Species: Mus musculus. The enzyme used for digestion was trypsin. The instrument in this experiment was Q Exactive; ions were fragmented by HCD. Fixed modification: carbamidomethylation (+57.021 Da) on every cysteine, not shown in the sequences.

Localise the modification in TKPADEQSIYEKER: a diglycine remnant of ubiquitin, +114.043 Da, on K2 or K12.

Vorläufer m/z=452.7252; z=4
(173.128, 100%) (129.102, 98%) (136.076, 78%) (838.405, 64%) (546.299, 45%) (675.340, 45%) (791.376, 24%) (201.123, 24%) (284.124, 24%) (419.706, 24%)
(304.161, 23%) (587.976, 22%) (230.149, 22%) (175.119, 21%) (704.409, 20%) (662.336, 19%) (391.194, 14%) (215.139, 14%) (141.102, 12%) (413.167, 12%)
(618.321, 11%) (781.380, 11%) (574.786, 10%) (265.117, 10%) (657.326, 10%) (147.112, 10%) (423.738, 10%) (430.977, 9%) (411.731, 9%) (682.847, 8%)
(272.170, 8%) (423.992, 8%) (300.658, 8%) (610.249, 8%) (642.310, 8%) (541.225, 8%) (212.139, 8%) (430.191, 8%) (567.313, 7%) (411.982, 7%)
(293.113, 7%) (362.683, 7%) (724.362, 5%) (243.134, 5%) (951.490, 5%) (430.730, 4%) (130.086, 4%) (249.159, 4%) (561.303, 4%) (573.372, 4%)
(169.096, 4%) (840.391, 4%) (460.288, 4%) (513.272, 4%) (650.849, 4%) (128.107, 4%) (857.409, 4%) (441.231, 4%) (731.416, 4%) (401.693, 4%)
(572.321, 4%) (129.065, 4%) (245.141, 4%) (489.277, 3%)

The assignment to K12 agrees with y(3) at 546.299, y(4) at 675.340 and y(5) at 838.405, while the assignment to K2 does not. The modified residue is K12: TKPADEQSIYEK[GG]ER.

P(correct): 99%
Annotated peaks:
immonium Y: 136.08
y(1): 175.12
b(2)-H2O: 212.14
b(2): 230.15
PAD internal: 284.12
y(2): 304.16
PADE internal: 413.17
y(5)^2+: 419.71
b(5): 513.27
PADEQ internal: 541.23
y(3): 546.30
y(8)-H2O^2+: 574.79
b(6): 642.31
y(4)-H2O: 657.33
y(4): 675.34
y(5): 838.41
b(8): 857.41
y(6): 951.49